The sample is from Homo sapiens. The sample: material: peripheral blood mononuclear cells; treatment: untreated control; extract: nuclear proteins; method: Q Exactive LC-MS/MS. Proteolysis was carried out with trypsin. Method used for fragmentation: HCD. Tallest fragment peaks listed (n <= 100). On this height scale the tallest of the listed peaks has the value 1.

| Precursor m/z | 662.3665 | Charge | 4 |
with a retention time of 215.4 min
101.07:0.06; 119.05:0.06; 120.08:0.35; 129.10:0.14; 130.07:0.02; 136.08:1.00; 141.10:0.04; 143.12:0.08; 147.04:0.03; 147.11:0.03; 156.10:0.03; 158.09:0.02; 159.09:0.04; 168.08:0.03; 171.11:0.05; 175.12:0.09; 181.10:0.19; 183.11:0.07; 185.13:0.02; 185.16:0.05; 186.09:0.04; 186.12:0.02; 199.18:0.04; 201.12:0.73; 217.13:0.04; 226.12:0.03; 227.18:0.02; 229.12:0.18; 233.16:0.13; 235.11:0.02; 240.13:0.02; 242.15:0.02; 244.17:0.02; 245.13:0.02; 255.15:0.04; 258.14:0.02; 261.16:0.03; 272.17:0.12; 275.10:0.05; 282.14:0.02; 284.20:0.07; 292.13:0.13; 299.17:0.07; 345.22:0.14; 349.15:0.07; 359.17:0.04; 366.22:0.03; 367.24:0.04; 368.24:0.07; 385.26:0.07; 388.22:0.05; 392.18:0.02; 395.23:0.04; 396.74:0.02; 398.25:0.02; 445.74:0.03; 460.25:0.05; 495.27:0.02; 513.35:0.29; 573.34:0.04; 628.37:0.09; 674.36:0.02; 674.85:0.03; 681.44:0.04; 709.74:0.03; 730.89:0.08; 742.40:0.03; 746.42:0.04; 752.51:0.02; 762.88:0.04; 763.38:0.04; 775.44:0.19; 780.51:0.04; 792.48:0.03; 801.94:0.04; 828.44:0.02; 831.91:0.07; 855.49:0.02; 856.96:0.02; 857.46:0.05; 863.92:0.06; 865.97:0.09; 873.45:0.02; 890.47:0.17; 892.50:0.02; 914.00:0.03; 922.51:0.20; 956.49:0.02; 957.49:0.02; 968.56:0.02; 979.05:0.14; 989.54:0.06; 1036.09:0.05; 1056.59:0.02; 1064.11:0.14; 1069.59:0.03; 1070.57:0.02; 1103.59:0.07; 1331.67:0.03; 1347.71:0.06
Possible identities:
1. DLYQGLLLQRVPFNVDFDKLPR (very high, 99%)
Modifications: none
Theoretical neutral mass: 2645.4330 Da
Precursor mass error: +1.5 ppm
Protein: E3 ubiquitin-protein ligase RNF213 (RNF213, Q63HN8)
Residues: 2349-2370
Measured neutral mass: 2645.437 Da
Order not shown by the fragments: D1-L2, G5-L6, R10-V11, P12-F13
Assignments: 101.07 imm(Q); 120.08 imm(F); 136.08 imm(Y); 143.12 int GL-CO; 158.09 y1-NH3; 171.11 int GL; 175.12 y1; 186.09 int QG; 199.18 int LL-CO; 201.12 a2; 217.13 int PF-CO; 227.18 int LL; 229.12 b2; 242.15 int LQ; 245.13 int PF; 255.15 y2-NH3; 272.17 y2; 284.20 int GLL; 292.13 int YQ; 299.17 int QGL; 349.15 int YQG; 359.17 int PFN; 385.26 y3; 392.18 b3; 398.25 int LQR; 445.74 y7 2+; 495.27 y8 2+; 513.35 y4; 628.37 y5; 674.36 y11 2+; 674.85 y11 2+ isotope; 709.74 y18 3+; 775.44 y6; 801.94 y13 2+; 856.96 y14-H2O 2+; 857.46 y14-NH3 2+; 865.97 y14 2+; 873.45 y7-NH3; 890.47 y7; 914.00 y15-NH3 2+; 922.51 y15 2+; 979.05 y16 2+; 989.54 y8; 1064.11 y18 2+; 1103.59 y9; 1347.71 y11